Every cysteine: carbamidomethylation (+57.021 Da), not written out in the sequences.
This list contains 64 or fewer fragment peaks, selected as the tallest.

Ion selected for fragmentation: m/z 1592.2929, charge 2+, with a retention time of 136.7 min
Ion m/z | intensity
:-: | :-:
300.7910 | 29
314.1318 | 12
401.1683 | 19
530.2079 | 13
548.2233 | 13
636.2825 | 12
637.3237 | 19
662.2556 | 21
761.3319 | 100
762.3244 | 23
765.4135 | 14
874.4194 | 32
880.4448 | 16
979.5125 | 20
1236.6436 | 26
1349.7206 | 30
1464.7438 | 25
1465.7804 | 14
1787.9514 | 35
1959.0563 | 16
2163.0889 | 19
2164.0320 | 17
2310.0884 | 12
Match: (ac)-TSTSENVLFGM(ox)GNPLLDISAVVDKDFLDK - 99%
Precursor mass error: +0.6 ppm | Bond coverage: 14 of 28 | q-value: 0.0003 | Source protein: Adenosine kinase (Adk, A0A0G2K6X9) | Precursor neutral mass: 3182.571 Da | Order not shown by the fragments: T1-E5, G10-M11, G12-N13, P14-L16, S19-V21, D25-K29
What each peak is:
| m/z | ion |
|---|---|
| 314.1318 | b_3-H2O |
| 401.1683 | b_4-H2O |
| 530.2079 | b_5-H2O |
| 548.2233 | b_5 |
| 637.3237 | y_5 |
| 662.2556 | b_6 |
| 761.3319 | b_7 |
| 765.4135 | y_6 |
| 874.4194 | b_8 |
| 880.4448 | y_7 |
| 979.5125 | y_8 |
| 1236.6436 | y_11 |
| 1349.7206 | y_12 |
| 1464.7438 | y_13 |
| 1787.9514 | y_16 |
| 1959.0563 | y_18 |
| 2163.0889 | y_20 |

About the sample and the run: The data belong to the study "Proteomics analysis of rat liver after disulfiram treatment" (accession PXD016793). Source species: Rattus norvegicus. Conditions of this sample: strain: Sprague-Dawley; material: liver; treatment: disulfiram; dose: 100 mg/kg body weight; medium: standard diet; time: 12 weeks. Digestion: trypsin. The spectra come from Q Exactive, and fragmentation was by HCD.